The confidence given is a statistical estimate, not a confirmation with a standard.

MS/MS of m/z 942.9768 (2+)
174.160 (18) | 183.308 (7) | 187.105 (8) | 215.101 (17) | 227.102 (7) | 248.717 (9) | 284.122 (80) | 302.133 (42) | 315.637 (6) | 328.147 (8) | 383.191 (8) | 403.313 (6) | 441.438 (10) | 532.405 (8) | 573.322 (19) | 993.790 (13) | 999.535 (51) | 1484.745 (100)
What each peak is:
ion	m/z
y5	573.322
y9	999.535
y14	1484.745
b2	215.101
b3	302.133
b3-H2O	284.122
b4-H2O	383.191
a2	187.105
PE internal	227.102
PET internal	328.147
Matches:
  DVSVPETSAPTVEPTVEK (90%)
Modifications: none
Theoretical neutral mass: 1883.9364 Da
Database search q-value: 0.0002
Species: Caenorhabditis elegans

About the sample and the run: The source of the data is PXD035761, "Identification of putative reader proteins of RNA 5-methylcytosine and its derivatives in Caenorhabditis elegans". The sample was taken from Caenorhabditis elegans. Conditions of this sample: material: whole worm lysate, RNA bait pulldown; time: gravid adult; medium: NGM plates with E. coli HB101. Proteolytic enzyme: trypsin. What were the spectra measured on? Q Exactive. Charge deconvolution was applied to those fragments whose charge was readable.